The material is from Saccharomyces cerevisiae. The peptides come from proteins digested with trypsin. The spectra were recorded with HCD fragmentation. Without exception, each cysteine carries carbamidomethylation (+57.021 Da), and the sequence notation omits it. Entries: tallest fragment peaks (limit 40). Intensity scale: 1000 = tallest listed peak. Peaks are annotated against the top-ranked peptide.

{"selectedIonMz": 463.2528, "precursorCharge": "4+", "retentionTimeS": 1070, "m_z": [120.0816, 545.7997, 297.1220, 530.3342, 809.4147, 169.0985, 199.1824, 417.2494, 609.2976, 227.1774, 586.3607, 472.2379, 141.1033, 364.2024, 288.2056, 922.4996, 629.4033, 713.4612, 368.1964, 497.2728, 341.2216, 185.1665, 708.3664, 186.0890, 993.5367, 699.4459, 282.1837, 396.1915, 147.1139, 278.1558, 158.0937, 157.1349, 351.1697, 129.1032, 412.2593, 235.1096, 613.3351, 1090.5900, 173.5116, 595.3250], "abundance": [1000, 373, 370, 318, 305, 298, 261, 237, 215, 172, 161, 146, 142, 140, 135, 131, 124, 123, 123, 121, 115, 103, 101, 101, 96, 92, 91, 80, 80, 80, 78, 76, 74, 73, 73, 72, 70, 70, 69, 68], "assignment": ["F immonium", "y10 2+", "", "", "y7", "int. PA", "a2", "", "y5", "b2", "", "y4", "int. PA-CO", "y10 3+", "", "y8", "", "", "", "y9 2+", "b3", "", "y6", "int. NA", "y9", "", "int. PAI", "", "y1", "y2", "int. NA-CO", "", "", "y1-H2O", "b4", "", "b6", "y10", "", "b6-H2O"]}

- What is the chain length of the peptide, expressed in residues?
  The peptide has 17 residues.

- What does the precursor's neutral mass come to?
  1848.982 Da; that is (m/z − 1.00728) times 4.

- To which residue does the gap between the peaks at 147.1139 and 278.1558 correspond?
  gap=131.0419; residue=methionine (M); residue mass=131.0405

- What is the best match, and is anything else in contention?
  1. LLNASNFPAITVHGHMK - very strong, 99%

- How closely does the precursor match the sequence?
  m/z (calc) = 463.2490; error = +8.2 ppm.

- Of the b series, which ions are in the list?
  b2, b3, b4 and b6.

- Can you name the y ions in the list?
  y1, y2, y4, y5, y6, y7, y8, y9 and y10.

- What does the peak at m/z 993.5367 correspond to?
  What appears at m/z 993.5367 is y9, namely the last 9 residues (AITVHGHMK), charge 1+.